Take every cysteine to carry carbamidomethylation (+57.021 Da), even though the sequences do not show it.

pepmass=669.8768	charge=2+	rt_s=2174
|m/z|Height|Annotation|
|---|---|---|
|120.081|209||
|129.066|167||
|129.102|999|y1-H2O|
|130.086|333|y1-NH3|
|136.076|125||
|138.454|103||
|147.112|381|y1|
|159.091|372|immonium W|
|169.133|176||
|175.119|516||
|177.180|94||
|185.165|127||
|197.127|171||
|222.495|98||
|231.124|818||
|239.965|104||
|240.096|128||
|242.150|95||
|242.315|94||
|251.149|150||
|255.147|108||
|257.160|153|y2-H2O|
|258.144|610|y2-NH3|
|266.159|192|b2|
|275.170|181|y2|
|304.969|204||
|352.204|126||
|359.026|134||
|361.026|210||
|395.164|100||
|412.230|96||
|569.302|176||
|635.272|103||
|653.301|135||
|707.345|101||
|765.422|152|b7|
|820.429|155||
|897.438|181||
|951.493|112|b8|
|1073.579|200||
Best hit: KHTLGEVWIQK (confidence 99%)
Mods: none; Mass error: -4.9 ppm; Intensity explained: 40%; Cleavages seen: 5 of 10; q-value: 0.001; Protein's organism: Mus musculus; Observed mass: 1337.739 Da; Order taken from the database: K1-H2, T3-V7

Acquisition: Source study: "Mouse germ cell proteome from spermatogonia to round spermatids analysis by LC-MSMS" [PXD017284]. The specimen is from Mus musculus. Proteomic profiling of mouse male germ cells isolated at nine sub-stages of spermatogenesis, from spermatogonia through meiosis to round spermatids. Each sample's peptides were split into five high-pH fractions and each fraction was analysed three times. Sample conditions: material: male germ cells; fraction: fraction 4. Enzyme used for proteolysis: trypsin. Fragmentation was carried out by HCD, with Q Exactive HF as the instrument.